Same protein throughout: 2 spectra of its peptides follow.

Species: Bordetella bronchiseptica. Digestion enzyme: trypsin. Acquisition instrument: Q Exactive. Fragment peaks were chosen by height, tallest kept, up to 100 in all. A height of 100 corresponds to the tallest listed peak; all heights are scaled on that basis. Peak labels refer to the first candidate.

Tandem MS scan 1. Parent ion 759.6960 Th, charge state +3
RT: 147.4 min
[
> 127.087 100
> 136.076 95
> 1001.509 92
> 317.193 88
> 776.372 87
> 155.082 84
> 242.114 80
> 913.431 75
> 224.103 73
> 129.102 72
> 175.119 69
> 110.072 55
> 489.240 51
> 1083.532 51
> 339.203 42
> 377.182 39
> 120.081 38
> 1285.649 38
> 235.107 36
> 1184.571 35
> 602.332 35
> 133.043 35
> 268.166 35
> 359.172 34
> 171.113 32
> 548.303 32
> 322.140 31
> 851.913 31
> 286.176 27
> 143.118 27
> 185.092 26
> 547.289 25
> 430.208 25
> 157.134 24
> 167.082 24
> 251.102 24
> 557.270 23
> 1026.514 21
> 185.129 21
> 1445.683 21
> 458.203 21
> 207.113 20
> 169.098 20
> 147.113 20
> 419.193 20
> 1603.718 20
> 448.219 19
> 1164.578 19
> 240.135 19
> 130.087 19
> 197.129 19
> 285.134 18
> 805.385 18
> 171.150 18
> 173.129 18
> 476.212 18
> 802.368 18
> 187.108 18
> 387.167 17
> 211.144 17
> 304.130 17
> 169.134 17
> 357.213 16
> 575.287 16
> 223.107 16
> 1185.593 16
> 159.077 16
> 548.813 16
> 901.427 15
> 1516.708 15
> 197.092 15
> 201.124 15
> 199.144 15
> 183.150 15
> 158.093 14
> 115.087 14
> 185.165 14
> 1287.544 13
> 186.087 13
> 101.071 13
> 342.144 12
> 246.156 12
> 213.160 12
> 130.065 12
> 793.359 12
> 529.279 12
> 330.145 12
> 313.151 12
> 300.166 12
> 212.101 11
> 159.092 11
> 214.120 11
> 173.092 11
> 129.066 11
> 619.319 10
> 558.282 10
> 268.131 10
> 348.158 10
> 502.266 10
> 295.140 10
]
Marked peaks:
| m/z | ion |
|---|---|
| 175.119 | y(1) |
| 246.156 | y(2) |
| 317.193 | y(3) |
| 489.240 | y(5) |
| 602.332 | y(6) |
| 776.372 | y(7) |
| 913.431 | y(8) |
| 1026.514 | y(9) |
| 1083.532 | y(10) |
| 1184.571 | y(11) |
| 1285.649 | y(12) |
| 1445.683 | y(13) |
| 1516.708 | y(14) |
| 1603.718 | y(15) |
| 802.368 | y(15)++ |
| 851.913 | y(16)++ |
| 901.427 | y(17)++ |
| 155.082 | b(2) |
| 242.114 | b(3) |
| 476.212 | b(5) |
| 575.287 | b(6) |
| 158.093 | y(1)-NH3 |
| 300.166 | y(3)-NH3 |
| 448.219 | y(8)-H2O++ |
| 793.359 | y(15)-H2O++ |
| 224.103 | b(3)-H2O |
| 387.167 | b(4)-H2O |
| 458.203 | b(5)-H2O |
| 557.270 | b(6)-H2O |
| 127.087 | a(2) |
| 214.120 | a(3) |
| 547.289 | a(6) |
| 143.118 | internal AV-CO |
| 159.077 | internal SA |
| 167.082 | internal PS-H2O |
| 169.098 | internal VS-H2O |
| 171.113 | internal AV |
| 171.150 | internal VV-CO |
| 185.092 | internal PS |
| 187.108 | internal VS |
| 199.144 | internal VV |
| 207.113 | internal YA-CO |
| 223.107 | internal SY-CO |
| 235.107 | internal YA |
| 251.102 | internal SY |
| 268.166 | internal VVS-H2O |
| 286.176 | internal VVS |
| 304.130 | internal SYA-H2O |
| 322.140 | internal SYA |
| 330.145 | internal PSY-H2O |
| 348.158 | internal PSY |
| 357.213 | internal AVVS |
| 419.193 | internal PSYA |
| 110.072 | immonium H |
| 133.043 | immonium C(cam) |
| 136.076 | immonium Y |
Top candidate: GPSYAVVSAC[+57.0215]TTGLHC[+71.0371]IGDAAR
ID confidence: probable

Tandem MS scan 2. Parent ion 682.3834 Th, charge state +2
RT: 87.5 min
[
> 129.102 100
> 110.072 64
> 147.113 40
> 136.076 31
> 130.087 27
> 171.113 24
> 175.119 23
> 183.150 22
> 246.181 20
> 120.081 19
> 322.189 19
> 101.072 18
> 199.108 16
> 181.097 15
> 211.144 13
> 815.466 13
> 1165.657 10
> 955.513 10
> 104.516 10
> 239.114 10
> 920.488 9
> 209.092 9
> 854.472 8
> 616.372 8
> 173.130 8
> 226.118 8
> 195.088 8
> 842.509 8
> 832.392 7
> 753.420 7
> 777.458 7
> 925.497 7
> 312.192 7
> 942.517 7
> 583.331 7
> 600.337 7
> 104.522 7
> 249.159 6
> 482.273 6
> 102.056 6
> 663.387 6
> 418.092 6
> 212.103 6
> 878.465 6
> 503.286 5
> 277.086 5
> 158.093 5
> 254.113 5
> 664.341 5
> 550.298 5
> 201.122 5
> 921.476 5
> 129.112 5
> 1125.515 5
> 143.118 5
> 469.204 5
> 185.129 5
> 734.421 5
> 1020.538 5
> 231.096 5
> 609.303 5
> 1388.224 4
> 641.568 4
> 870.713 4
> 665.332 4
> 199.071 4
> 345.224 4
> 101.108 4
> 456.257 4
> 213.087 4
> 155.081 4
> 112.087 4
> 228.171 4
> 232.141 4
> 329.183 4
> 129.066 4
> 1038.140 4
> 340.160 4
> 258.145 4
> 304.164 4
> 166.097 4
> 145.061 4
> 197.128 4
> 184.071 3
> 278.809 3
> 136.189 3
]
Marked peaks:
| m/z | ion |
|---|---|
| 147.113 | y(1) |
| 246.181 | y(2) |
| 503.286 | y(5) |
| 616.372 | y(6) |
| 753.420 | y(7) |
| 854.472 | y(8) |
| 955.513 | y(9) |
| 1165.657 | y(11) |
| 583.331 | y(11)++ |
| 199.108 | b(2) |
| 129.102 | y(1)-H2O |
| 130.087 | y(1)-NH3 |
| 228.171 | y(2)-H2O |
| 181.097 | b(2)-H2O |
| 171.113 | a(2) |
| 312.192 | internal TPL |
| 322.189 | internal HIA |
| 340.160 | internal TTH |
| 550.298 | internal PLTTH |
| 101.108 | immonium K |
| 102.056 | immonium E |
| 110.072 | immonium H |
Top candidate: PTPLTTHIAGEVK
ID confidence: secure

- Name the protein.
  3-oxoacyl-[acyl-carrier-protein] synthase 2 (fabF, A0ABR4RK43).

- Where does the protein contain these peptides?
  PTPLTTHIAGEVK (42-54), GPSYAVVSACTTGLHCIGDAAR (154-175).

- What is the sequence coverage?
  Sequence coverage: 35/409 residues, 9%.